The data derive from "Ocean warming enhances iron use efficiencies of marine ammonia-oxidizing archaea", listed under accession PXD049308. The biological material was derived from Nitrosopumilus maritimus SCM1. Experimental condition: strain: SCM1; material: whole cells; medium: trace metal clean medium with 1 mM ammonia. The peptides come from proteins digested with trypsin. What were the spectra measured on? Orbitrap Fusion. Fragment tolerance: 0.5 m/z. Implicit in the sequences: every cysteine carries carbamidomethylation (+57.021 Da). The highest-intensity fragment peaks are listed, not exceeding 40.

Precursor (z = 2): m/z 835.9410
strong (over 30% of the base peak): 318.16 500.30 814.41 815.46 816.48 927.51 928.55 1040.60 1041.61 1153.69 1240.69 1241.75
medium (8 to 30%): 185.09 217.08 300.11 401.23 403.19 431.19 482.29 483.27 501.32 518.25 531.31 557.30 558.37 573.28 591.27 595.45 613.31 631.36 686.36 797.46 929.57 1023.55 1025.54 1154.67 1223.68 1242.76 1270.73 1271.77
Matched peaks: 185.09 b2-H2O; 300.11 b3-H2O; 318.16 b3; 401.23 y4; 403.19 a4; 431.19 b4; 500.30 b5-H2O; 501.32 b5-H2O M+1; 518.25 b5; 557.30 y5; 613.31 b6-H2O; 631.36 b6; 686.36 y6; 797.46 y7-NH3; 814.41 y7; 815.46 y7 M+1; 927.51 y8; 928.55 y8 M+1; 1023.55 y9-NH3; 1040.60 y9; 1041.61 y9 M+1; 1153.69 y10; 1154.67 y10 M+1; 1223.68 y11-NH3; 1240.69 y11; 1241.75 y11 M+1; 1270.73 b11; 1271.77 b11 M+1
Peptide: TTDISIILQERPNGN (confidence 99%)
Modifications: none; Chemical formula: C70H119N21O26; Calculated mass: 1669.8635 Da; Error: +2.4 ppm; Explained intensity: 82%; Backbone bonds with an ion: 9 of 14; Source protein: 2-alkenal reductase (Nmar_0594, A9A361); Residues: 365-379; Organism: Nitrosopumilus maritimus